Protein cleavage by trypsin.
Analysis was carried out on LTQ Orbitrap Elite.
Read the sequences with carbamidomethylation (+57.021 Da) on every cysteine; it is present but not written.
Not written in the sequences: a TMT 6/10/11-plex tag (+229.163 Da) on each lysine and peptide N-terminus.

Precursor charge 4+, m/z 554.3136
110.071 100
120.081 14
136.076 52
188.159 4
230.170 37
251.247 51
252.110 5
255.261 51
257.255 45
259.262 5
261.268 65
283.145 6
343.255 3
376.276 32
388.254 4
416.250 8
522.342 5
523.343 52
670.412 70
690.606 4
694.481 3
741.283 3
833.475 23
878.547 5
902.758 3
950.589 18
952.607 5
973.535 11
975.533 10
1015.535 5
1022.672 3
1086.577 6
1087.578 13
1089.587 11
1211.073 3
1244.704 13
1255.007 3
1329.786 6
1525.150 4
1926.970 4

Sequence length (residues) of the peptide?
Its length is 11 residues.

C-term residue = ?
Lysine (K).

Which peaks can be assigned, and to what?
imm H = 110.071, y3 = 670.412, imm Y = 136.076, y2 = 523.343, tag ion = 230.170, y1 = 376.276, y4 = 833.475, imm F = 120.081, b6 = 1244.704, b1 = 416.250, NH internal = 252.110, a1 = 388.254

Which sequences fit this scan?
WIKEDNHYFFK
Confidence: very high

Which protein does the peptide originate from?
Arachidonate 5-lipoxygenase (MGAL_10B062342, A0A8B6CA31), residues 104 to 114.

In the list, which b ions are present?
b1 and b6.

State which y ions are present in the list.
y1, y2, y3 and y4.

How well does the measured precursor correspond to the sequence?
Calculation gives m/z 554.3133, hence an error of +0.5 ppm.